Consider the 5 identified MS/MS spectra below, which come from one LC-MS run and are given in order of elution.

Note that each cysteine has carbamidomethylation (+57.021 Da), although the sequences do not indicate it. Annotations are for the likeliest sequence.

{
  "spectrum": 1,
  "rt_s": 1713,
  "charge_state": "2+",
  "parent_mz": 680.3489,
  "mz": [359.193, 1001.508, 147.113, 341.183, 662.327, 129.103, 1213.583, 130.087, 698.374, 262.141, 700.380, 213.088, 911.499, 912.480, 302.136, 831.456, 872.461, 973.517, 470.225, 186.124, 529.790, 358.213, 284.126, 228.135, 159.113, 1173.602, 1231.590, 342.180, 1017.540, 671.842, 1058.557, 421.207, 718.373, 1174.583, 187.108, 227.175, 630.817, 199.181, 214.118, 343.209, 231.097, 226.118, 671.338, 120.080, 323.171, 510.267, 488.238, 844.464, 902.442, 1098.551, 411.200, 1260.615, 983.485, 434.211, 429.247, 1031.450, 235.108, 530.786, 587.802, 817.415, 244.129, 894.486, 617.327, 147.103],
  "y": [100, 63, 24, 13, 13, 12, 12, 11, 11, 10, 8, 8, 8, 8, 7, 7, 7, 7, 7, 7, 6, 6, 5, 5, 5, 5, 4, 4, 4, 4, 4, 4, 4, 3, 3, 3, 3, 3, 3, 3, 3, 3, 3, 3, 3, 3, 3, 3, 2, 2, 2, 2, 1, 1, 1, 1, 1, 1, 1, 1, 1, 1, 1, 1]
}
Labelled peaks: 147.113 = y1 | 262.141 = y2 | 359.193 = y3 | 488.238 = y4 | 698.374 = y6 | 911.499 = y8 | 1058.557 = y9 | 529.790 = y9²⁺ | 1173.602 = y10 | 1260.615 = y11 | 630.817 = y11²⁺ | 187.108 = b2 | 302.136 = b3 | 662.327 = b6 | 872.461 = b8 | 1001.508 = b9 | 1098.551 = b10 | 1213.583 = b11 | 129.103 = y1-H2O | 130.087 = y1-NH3 | 244.129 = y2-H2O | 341.183 = y3-H2O | 470.225 = y4-H2O | 284.126 = b3-H2O | 983.485 = b9-H2O | 159.113 = a2 | 844.464 = a8 | 973.517 = a9 | 671.338 = p-H2O²⁺ | 671.842 = p-NH3²⁺ | 213.088 = internal-PD | 120.080 = F immonium
Candidates:
1. VSDFGRPLEPDK, 0.99
Calculated monoisotopic mass: 1358.6830 Da

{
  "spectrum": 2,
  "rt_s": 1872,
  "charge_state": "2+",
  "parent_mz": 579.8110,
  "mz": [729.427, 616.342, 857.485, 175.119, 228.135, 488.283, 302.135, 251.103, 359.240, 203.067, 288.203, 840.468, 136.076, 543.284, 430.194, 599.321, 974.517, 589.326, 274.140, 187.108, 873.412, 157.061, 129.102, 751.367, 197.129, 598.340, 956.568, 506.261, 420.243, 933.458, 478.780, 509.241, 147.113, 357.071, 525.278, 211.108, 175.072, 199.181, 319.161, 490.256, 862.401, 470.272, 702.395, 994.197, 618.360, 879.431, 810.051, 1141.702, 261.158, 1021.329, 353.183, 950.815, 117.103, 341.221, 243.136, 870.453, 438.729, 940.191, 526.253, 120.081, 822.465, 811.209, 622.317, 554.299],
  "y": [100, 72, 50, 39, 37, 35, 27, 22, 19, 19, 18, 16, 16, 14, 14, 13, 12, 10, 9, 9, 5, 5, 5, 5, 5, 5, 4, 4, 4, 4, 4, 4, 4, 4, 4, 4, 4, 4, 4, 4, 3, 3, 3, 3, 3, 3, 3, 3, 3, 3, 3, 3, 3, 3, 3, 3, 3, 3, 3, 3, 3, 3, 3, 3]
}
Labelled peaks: 175.119 = y1 | 288.203 = y2 | 359.240 = y3 | 488.283 = y4 | 616.342 = y5 | 729.427 = y6 | 857.485 = y7 | 478.780 = y8²⁺ | 203.067 = b2 | 302.135 = b3 | 430.194 = b4 | 543.284 = b5 | 470.272 = y4-H2O | 599.321 = y5-NH3 | 420.243 = y7-H2O²⁺ | 526.253 = b5-NH3 | 175.072 = a2 | 274.140 = a3 | 228.135 = internal-VQ | 341.221 = internal-VQL
Candidates:
1. SDVQLQEAIR, 0.99
Calculated monoisotopic mass: 1157.6041 Da

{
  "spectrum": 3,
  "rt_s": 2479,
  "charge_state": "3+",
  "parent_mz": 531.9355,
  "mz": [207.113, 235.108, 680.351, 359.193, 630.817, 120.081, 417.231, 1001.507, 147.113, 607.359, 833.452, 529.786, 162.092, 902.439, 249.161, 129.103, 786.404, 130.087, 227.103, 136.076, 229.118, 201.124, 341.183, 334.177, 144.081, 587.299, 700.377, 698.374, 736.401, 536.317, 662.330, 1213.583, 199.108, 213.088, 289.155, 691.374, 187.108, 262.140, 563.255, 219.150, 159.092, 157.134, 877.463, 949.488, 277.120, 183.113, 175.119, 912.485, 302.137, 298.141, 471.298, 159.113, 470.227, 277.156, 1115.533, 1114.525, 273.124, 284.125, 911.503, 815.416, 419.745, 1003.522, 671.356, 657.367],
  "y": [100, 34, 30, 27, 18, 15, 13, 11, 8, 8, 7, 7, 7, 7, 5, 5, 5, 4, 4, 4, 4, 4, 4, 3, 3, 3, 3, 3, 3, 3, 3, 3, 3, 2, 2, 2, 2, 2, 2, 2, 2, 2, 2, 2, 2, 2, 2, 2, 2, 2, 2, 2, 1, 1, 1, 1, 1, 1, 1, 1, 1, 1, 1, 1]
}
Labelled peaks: 147.113 = y1 | 262.140 = y2 | 359.193 = y3 | 698.374 = y6 | 911.503 = y8 | 529.786 = y9²⁺ | 587.299 = y10²⁺ | 630.817 = y11²⁺ | 680.351 = y12²⁺ | 235.108 = b2 | 334.177 = b3 | 129.103 = y1-H2O | 130.087 = y1-NH3 | 341.183 = y3-H2O | 470.227 = y4-H2O | 207.113 = a2 | 159.113 = internal-VS-CO | 187.108 = internal-VS | 199.108 = internal-EP-CO | 213.088 = internal-PD | 227.103 = internal-EP | 284.125 = internal-VSD-H2O | 302.137 = internal-VSD | 120.081 = F immonium
Candidates:
1. SFVSDFGRPLEPDK, 0.99
Calculated monoisotopic mass: 1592.7835 Da

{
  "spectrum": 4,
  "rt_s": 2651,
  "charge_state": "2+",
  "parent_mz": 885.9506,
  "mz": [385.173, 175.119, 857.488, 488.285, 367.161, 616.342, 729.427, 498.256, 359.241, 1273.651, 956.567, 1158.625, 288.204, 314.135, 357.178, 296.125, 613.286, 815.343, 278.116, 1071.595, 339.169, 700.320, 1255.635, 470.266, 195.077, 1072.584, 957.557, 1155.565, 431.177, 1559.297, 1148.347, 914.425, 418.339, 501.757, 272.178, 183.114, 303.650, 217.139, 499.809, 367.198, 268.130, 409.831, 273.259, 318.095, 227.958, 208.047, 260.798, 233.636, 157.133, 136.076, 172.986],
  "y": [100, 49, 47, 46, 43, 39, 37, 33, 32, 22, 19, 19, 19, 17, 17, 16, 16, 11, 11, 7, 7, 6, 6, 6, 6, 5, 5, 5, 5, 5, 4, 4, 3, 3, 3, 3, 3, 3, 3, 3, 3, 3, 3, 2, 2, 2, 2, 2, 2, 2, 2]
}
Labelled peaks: 175.119 = y1 | 288.204 = y2 | 359.241 = y3 | 488.285 = y4 | 616.342 = y5 | 729.427 = y6 | 857.488 = y7 | 956.567 = y8 | 1071.595 = y9 | 1158.625 = y10 | 1273.651 = y11 | 314.135 = b3 | 385.173 = b4 | 498.256 = b5 | 613.286 = b6 | 700.320 = b7 | 815.343 = b8 | 914.425 = b9 | 1155.565 = b11 | 470.266 = y4-H2O | 1255.635 = y11-H2O | 195.077 = b2-H2O | 296.125 = b3-H2O | 367.161 = b4-H2O | 357.178 = a4 | 318.095 = internal-DSD | 431.177 = internal-LDSD
Candidates:
1. [-17.0265]-QTTALDSDVQLQEAIR, 0.99
Calculated monoisotopic mass: 1769.8796 Da

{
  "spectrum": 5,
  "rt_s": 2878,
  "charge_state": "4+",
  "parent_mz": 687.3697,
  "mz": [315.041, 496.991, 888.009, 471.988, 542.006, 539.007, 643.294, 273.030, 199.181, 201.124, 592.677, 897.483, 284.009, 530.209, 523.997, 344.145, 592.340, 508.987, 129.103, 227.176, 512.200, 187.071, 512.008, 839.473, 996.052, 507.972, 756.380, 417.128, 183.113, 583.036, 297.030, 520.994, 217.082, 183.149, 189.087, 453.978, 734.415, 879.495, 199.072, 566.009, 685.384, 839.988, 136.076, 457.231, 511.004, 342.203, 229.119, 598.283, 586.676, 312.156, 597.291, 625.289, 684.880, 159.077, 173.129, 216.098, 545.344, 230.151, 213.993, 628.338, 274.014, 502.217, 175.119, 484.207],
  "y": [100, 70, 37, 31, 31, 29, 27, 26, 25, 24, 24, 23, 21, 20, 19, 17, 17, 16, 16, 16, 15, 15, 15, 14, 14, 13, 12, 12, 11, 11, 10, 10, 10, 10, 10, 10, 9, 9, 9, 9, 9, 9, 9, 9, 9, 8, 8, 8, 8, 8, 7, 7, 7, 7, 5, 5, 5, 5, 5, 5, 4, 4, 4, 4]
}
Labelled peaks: 897.483 = y8 | 628.338 = y11²⁺ | 684.880 = y12²⁺ | 734.415 = y13²⁺ | 839.473 = y15²⁺ | 888.009 = y16²⁺ | 592.340 = y16³⁺ | 996.052 = y18²⁺ | 187.071 = b2 | 417.128 = b4 | 530.209 = b5 | 643.294 = b6 | 756.380 = b7 | 129.103 = y1-H2O | 879.495 = y16-NH3²⁺ | 512.200 = b5-H2O | 625.289 = b6-H2O | 159.077 = a2 | 502.217 = a5 | 342.203 = internal-DLL | 344.145 = internal-DDL | 457.231 = internal-DDLL | 592.677 = y16³⁺ 13C | 685.384 = y12²⁺ 13C
Candidates:
1. GEDDLLISEPPIVLETKPLSQTSHK, 0.90
Calculated monoisotopic mass: 2745.4436 Da

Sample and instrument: Sampled organism(s): Homo sapiens. Tandem mass spectra were obtained by HCD.